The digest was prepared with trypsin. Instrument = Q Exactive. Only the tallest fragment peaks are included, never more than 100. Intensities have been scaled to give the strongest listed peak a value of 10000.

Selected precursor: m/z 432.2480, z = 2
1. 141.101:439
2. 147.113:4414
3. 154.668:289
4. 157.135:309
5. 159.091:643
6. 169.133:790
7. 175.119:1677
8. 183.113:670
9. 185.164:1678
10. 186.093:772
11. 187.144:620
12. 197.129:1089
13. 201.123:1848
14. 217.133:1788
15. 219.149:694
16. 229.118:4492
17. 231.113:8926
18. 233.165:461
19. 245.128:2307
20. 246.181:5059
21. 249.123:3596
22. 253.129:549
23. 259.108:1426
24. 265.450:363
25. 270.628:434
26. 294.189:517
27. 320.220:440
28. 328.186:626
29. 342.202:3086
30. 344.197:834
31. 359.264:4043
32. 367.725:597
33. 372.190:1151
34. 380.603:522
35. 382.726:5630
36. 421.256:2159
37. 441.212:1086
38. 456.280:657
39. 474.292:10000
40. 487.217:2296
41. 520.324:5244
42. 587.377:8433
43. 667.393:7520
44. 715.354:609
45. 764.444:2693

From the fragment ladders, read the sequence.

The precursor at m/z 432.2480 with charge 2+ has a neutral mass of 862.481 Da.

For the y series, read from the C-terminus and start from water plus a proton (19.018):
y1 147.113: +128.095 = K
y2 246.181: +99.068 = V
y3 359.264: +113.083 = L/I
y4 474.292: +115.028 = D
y5 587.377: +113.085 = L/I
The last y ion falls 276.11 short of MH+, which corresponds to a mass that would fit E + F

Sequence with mass gaps: {276.11}LDLVK. L stands for leucine or isoleucine, which have the same mass.

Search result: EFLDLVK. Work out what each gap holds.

276.11 Da is EF, whose residues add up to 276.111.
Peptide mass: 862.480 Da (calculated).

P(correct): 99%
Ions assigned:
mz,ion
147.113,y1
246.181,y2
359.264,y3
474.292,y4
587.377,y5
294.189,y5++
367.725,y6++
456.280,y4-H2O
259.108,b2-H2O
372.190,b3-H2O
487.217,b4-H2O
249.123,a2
201.123,internal LD-CO
229.118,internal LD
328.186,internal DLV
342.202,internal LDL